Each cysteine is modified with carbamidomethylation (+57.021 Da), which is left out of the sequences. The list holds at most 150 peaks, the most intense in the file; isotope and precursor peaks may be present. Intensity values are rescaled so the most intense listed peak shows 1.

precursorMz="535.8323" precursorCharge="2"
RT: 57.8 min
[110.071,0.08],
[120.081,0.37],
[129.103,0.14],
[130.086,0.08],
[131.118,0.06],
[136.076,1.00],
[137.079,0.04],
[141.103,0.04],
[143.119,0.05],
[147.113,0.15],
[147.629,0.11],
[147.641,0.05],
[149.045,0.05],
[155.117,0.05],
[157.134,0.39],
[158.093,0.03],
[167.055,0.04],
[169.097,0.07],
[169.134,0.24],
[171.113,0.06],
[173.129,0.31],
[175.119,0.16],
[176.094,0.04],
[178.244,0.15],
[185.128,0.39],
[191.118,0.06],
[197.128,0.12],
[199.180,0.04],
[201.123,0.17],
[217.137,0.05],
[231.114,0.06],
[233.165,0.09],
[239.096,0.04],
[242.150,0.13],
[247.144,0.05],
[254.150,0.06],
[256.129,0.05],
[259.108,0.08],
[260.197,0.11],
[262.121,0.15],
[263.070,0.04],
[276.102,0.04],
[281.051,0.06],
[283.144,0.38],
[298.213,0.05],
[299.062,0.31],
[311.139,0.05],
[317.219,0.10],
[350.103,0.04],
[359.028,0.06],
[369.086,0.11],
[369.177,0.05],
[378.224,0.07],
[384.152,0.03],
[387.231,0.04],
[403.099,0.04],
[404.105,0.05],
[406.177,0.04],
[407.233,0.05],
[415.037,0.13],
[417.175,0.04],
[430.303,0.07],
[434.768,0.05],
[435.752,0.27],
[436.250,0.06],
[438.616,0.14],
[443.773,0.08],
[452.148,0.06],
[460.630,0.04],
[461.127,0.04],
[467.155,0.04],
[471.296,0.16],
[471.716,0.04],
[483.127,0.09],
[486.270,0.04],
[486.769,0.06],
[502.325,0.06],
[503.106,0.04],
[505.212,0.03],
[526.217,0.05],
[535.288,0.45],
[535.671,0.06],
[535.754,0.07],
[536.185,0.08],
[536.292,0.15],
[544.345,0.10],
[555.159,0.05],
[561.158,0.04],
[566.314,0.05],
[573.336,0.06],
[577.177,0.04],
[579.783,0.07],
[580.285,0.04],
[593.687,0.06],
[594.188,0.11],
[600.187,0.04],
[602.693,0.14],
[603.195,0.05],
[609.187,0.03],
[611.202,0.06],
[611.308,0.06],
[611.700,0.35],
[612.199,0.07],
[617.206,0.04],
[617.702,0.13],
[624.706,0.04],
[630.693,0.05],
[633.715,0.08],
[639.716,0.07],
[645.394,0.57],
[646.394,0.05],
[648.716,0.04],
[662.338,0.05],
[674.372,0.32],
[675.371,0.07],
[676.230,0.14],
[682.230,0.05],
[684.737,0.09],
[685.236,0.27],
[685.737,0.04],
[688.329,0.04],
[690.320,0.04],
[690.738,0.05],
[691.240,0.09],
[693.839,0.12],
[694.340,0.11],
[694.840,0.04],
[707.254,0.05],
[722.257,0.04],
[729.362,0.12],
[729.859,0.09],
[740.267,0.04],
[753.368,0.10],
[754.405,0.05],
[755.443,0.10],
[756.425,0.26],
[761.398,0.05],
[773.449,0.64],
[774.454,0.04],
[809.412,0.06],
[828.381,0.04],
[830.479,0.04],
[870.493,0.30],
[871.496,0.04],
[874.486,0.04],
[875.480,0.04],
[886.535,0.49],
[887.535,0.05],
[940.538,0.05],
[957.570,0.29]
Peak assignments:
- 773.45: y7
- 645.39: y6
- 886.54: y8
- 185.13: b2
- 157.13: a2
- 957.57: y9
- 756.43: y7-NH3
- 147.11: y1
- 129.10: y1-H2O
- 260.20: y2
- 544.35: y5
- 317.22: y3
- 755.44: y7-H2O
- 130.09: y1-NH3
- 443.77: y8²⁺
- 378.22: y7-H2O²⁺
- 430.30: y4
- 434.77: y8-H2O²⁺
- 646.39: y6 M+1
- 887.54: y8 M+1
- 298.21: b3
- 774.45: y7 M+1
- 387.23: y7²⁺
Proposed sequence: LALQTNLGLK
Estimated probability: 0.99
Modified residues: none
Chemical formula: C48H87N13O14
Monoisotopic mass: 1069.6495 Da
Bonds covered: 9 of 9
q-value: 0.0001
Measured neutral mass: 1069.650 Da

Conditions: The analysed material came from Moorella thermoacetica ATCC 39073. Conditions of this sample: strain: ATCC 39073. The digest was prepared with trypsin. Spectra from Orbitrap Fusion Lumos, fragmentation method HCD.